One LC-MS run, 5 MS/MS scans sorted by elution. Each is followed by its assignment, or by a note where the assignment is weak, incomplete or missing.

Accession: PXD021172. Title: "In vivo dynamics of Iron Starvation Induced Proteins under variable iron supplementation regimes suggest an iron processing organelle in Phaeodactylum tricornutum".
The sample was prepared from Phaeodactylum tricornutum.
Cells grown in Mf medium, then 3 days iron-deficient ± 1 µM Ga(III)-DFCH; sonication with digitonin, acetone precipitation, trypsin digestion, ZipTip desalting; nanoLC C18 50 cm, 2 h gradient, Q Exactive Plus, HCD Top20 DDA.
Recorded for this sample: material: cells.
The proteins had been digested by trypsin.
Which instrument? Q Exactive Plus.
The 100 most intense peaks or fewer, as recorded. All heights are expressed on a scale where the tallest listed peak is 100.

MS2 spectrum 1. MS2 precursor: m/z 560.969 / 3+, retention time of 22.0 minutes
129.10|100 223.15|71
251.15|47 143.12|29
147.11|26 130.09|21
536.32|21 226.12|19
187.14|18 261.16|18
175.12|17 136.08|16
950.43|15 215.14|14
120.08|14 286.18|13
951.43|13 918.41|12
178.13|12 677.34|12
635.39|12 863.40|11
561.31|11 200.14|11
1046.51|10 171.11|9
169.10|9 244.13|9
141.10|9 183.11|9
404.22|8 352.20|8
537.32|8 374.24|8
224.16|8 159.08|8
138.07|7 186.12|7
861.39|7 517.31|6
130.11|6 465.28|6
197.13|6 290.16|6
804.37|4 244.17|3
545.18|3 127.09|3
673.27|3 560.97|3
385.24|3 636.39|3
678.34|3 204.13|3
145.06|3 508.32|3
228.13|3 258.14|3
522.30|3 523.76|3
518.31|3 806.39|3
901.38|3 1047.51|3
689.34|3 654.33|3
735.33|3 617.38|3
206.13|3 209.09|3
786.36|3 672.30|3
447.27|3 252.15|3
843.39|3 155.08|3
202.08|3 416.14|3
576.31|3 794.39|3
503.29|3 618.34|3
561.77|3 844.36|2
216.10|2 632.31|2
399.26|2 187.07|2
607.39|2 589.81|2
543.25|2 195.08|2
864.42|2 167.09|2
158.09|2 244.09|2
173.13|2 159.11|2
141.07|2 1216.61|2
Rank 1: HITLAVKNDE[Carbamidomethyl]ELNK
Probability correct: 0.40
Next best: HITLAVKND[Carbamidomethyl]EELNK 0.30
The peaks do not settle the modification site.
Peaks accounted for, assuming the first: 147.11 y1 +K, 261.16 y2 +N, 374.24 y3 +L, 503.29 y4 +E, 689.34 y5 +E[Carbamidomethyl], 804.37 y6 +D, 918.41 y7 +N, 1046.51 y8 +K, 523.76 y8++, 1216.61 y10 +AV, 251.15 b2 +HI, 352.20 b3 +T, 465.28 b4 +L, 536.32 b5 +A, 635.39 b6 +V, 589.81 b10++, 654.33 b11++ +E, 129.10 y1-H2O, 130.09 y1-NH3, 244.13 y2-NH3, 786.36 y6-H2O, 901.38 y7-NH3, 447.27 b4-H2O, 617.38 b6-H2O, 223.15 a2, 508.32 a5, 607.39 a6, 560.97 parent+++, 286.18 TLA internal, 385.24 TLAV internal, 399.26 ITLA internal, 416.14 NDE[Carbamidomethyl] internal, 545.18 NDE[Carbamidomethyl]E internal, 130.11 y1-H2O 13C, 224.16 a2 13C, 252.15 b2 13C, 537.32 b5 13C, 636.39 b6 13C, 1047.51 y8 13C

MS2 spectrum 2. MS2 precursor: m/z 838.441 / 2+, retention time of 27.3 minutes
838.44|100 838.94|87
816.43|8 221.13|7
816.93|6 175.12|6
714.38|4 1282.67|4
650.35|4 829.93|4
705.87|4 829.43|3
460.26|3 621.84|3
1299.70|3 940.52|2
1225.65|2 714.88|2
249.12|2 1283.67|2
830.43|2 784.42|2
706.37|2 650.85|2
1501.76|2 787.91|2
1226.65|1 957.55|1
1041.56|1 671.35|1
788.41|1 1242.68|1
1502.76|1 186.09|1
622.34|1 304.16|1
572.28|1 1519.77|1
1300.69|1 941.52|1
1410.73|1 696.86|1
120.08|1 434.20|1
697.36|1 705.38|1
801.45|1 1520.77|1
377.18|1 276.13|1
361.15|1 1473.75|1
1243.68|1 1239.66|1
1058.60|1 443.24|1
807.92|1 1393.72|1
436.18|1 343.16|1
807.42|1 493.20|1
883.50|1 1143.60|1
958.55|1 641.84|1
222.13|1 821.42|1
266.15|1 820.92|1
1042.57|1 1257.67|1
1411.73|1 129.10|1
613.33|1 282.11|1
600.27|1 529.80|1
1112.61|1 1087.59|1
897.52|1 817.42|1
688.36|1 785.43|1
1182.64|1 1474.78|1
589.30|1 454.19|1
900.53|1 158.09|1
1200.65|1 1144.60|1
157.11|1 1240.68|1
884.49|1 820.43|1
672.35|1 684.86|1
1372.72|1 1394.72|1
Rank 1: TFQGP[Oxidation]ATGVIVERER
Probability correct: 0.90
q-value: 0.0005
Protein match: Ribulose bisphosphate carboxylase large chain (rbcL, Q9TK52)
Stretches of unproven order: P5-A6
Peaks accounted for: 175.12 y1 +R, 304.16 y2 +E, 460.26 y3 +R, 589.30 y4 +E, 688.36 y5 +V, 801.45 y6 +I, 900.53 y7 +V, 957.55 y8 +G, 1058.60 y9 +T, 529.80 y9++, 1242.68 y11 +P[Oxidation]A, 621.84 y11++, 1299.70 y12 +G, 650.35 y12++, 714.38 y13++ +Q, 787.91 y14++ +F, 249.12 b2 +TF, 377.18 b3 +Q, 434.20 b4 +G, 1087.59 b11, 1372.72 b13 +ER, 1501.76 b14 +E, 157.11 y1-H2O, 158.09 y1-NH3, 443.24 y3-NH3, 572.28 y4-NH3, 671.35 y5-NH3, 784.42 y6-NH3, 883.50 y7-NH3, 940.52 y8-NH3, 1041.56 y9-NH3, 1112.61 y10-NH3, 1225.65 y11-NH3, 613.33 y11-NH3++, 1282.67 y12-NH3, 641.84 y12-NH3++, 1410.73 y13-NH3, 705.38 y13-H2O++, 705.87 y13-NH3++, 600.27 b6-H2O, 221.13 a2, 829.43 parent-H2O++, 829.93 parent-NH3++, 838.44 parent++, 186.09 QG internal, 276.13 FQ internal, 343.16 GP[Oxidation]AT internal, 120.08 imm(F), 222.13 a2 13C, 622.34 y11++ 13C, 650.85 y12++ 13C, 672.35 y5-NH3 13C, 706.37 y13-NH3++ 13C, 714.88 y13++ 13C, 785.43 y6-NH3 13C, 788.41 y14++ 13C, 830.43 parent-NH3++ 13C, 838.94 parent++ 13C, 941.52 y8-NH3 13C, 958.55 y8 13C, 1042.57 y9-NH3 13C, 1226.65 y11-NH3 13C, 1243.68 y11 13C, 1283.67 y12-NH3 13C, 1411.73 y13-NH3 13C, 1502.76 b14 13C

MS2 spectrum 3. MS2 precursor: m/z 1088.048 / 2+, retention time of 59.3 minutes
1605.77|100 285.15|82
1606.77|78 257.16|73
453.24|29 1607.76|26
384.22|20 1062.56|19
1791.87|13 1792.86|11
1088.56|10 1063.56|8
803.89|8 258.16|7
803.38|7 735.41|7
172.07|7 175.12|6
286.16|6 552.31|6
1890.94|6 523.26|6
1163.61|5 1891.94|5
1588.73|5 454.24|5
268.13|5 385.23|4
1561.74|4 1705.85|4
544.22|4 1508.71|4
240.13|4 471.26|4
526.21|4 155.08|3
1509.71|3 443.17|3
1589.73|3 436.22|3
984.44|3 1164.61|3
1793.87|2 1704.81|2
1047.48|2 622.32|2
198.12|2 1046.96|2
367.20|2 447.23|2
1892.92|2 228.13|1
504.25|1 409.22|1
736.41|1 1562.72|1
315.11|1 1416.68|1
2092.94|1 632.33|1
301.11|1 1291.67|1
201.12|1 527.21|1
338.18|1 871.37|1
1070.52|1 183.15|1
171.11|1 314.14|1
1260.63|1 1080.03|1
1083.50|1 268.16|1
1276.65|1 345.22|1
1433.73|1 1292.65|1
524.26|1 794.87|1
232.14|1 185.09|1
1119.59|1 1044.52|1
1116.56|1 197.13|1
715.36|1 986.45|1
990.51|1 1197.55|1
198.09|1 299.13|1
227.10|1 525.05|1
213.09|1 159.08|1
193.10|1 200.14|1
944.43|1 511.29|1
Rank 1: [Carbamidomethyl]-NIVSVPGC[Carbamidomethyl]QTPTELVNAYR
Probability correct: 0.85
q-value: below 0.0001
Protein match: 2-dehydro-3-deoxy-phosphogluconate aldolase (PTTT1_LOCUS46419, A0A8J9XBQ2)
Stretches of unproven order: G7-C8, P11-E13
Peaks accounted for: 175.12 y1 +R, 338.18 y2 +Y, 409.22 y3 +A, 523.26 y4 +N, 622.32 y5 +V, 735.41 y6 +L, 1062.56 y9 +PTE, 1163.61 y10 +T, 1291.67 y11 +Q, 1508.71 y13 +GC[Carbamidomethyl], 1605.77 y14 +P, 803.38 y14++, 1704.81 y15 +V, 1791.87 y16 +S, 1890.94 y17 +V, 172.07 b1 +[Carbamidomethyl]-N, 285.15 b2 +I, 384.22 b3 +V, 471.26 b4 +S, 1588.73 y14-NH3, 794.87 y14-NH3++, 268.13 b2-NH3, 367.20 b3-NH3, 453.24 b4-H2O, 552.31 b5-H2O, 257.16 a2, 155.08 PG internal, 197.13 VP internal, 315.11 PGC[Carbamidomethyl] internal, 443.17 PGC[Carbamidomethyl]Q internal, 544.22 PGC[Carbamidomethyl]QT internal, 258.16 a2 13C, 286.16 b2 13C, 385.23 b3 13C, 454.24 b4-H2O 13C, 524.26 y4 13C, 736.41 y6 13C, 803.89 y14++ 13C, 1063.56 y9 13C, 1164.61 y10 13C, 1509.71 y13 13C, 1589.73 y14-NH3 13C, 1606.77 y14 13C, 1607.76 y14 13C2, 1891.94 y17 13C

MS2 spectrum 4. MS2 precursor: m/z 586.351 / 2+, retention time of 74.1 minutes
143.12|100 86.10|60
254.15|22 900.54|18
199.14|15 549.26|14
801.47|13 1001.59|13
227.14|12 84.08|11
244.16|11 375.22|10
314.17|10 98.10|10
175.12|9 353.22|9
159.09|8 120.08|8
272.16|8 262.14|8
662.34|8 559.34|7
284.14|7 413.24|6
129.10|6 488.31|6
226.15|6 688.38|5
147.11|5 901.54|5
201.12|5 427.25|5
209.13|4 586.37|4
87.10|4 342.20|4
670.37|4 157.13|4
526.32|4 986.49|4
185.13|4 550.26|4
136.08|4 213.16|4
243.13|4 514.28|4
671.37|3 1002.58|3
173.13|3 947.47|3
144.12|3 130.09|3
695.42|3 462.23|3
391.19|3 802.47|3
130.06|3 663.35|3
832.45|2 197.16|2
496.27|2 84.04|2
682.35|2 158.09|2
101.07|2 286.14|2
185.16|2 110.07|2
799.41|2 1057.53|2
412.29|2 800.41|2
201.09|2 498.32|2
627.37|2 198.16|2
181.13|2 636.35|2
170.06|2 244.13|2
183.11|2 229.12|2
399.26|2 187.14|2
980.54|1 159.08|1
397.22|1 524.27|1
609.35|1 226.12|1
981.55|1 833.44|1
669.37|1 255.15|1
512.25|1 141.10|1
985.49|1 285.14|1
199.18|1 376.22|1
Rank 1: [Carbamidomethyl]-ITVLEALLDK
Probability correct: 0.85
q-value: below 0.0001
Protein match: Phosphoglycerate kinase (PGK1, Q9M7P7)
Stretches of unproven order: none
Peaks accounted for: 147.11 y1 +K, 262.14 y2 +D, 375.22 y3 +L, 488.31 y4 +L, 559.34 y5 +A, 688.38 y6 +E, 801.47 y7 +L, 900.54 y8 +V, 1001.59 y9 +T, 272.16 b2 +[Carbamidomethyl]-IT, 129.10 y1-H2O, 130.09 y1-NH3, 244.13 y2-H2O, 670.37 y6-H2O, 254.15 b2-H2O, 353.22 b3-H2O, 143.12 a1, 244.16 a2, 157.13 AL-CO internal, 173.13 TV-CO internal, 183.11 TV-H2O internal, 185.13 AL internal, 185.16 VL-CO internal, 201.09 EA internal, 201.12 TV internal, 213.16 VL internal, 229.12 LD internal, 243.13 LE internal, 314.17 LEA internal, 342.20 VLE internal, 413.24 VLEA internal, 427.25 LEAL internal, 84.04 imm(E-H2O), 84.08 imm(K-NH3), 86.10 imm(L/I), 87.10 imm(L/I) 13C, 144.12 a1 13C, 255.15 b2-H2O 13C, 376.22 y3 13C, 671.37 y6-H2O 13C, 802.47 y7 13C, 901.54 y8 13C, 1002.58 y9 13C

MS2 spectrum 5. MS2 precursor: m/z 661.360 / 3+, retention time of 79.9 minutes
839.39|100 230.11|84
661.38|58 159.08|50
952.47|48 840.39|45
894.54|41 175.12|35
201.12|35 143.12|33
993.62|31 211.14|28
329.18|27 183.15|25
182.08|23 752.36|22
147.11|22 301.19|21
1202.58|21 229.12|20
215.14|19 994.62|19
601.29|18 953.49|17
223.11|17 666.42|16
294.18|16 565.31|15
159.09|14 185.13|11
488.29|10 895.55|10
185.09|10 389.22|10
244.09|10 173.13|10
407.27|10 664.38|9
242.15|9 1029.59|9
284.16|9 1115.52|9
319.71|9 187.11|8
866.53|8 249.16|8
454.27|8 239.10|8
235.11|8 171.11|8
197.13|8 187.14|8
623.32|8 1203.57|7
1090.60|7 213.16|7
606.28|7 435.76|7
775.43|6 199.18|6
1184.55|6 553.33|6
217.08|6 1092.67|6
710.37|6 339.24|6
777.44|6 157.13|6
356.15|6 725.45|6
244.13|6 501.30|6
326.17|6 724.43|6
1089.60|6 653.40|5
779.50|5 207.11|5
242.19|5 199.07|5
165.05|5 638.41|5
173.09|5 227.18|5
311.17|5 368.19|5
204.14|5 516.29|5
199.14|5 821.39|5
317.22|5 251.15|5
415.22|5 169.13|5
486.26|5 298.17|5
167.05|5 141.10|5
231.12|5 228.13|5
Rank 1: IPLKDVISYLSERIDGY selected as M+1
Probability correct: 0.99
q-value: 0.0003
Protein match: glycine--tRNA ligase (PHATRDRAFT_50885, B7FXK7)
Stretches of unproven order: I1-P2, L3-V6, R13-D15
Peaks accounted for: 182.08 y1 +Y, 239.10 y2 +G, 623.32 y5 +RID, 752.36 y6 +E, 839.39 y7 +S, 952.47 y8 +L, 1202.58 y10 +SY, 211.14 b2 +IP, 666.42 b6, 779.50 b7 +I, 866.53 b8 +S, 1029.59 b9 +Y, 606.28 y5-NH3, 1184.55 y10-H2O, 183.15 a2, 339.24 PLK internal, 415.22 DVIS internal, 454.27 PLKD internal, 486.26 LSER internal, 553.33 PLKDV internal, 840.39 y7 13C, 1203.57 y10 13C